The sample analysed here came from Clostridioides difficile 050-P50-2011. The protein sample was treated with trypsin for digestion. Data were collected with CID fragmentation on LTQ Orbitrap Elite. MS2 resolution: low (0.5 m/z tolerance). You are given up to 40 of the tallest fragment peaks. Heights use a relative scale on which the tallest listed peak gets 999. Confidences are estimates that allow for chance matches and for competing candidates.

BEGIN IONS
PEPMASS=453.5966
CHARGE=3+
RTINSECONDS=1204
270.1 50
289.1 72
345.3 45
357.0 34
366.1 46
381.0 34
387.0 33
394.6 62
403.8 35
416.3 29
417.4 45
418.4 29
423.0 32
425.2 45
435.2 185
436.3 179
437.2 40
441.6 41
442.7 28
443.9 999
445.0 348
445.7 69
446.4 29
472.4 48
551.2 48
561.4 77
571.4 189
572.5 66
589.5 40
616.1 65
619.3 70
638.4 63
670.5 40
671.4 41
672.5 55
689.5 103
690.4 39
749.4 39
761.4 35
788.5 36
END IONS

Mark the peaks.
345.3 -> y6++, 443.9 -> y8++, 446.4 -> y4, 472.4 -> b4, 561.4 -> y5, 571.4 -> b5, 572.5 -> b5 isotope, 670.5 -> b6, 689.5 -> y6, 690.4 -> y6 isotope, 788.5 -> y7

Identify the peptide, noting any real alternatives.
1. RLTTVVQDNKGK, 0.99

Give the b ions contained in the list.
b4, b5 and b6.

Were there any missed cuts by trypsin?
Number missed: 2, directly after R1 and K10.

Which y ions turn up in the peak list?
y4, y5, y6, y7 and y8.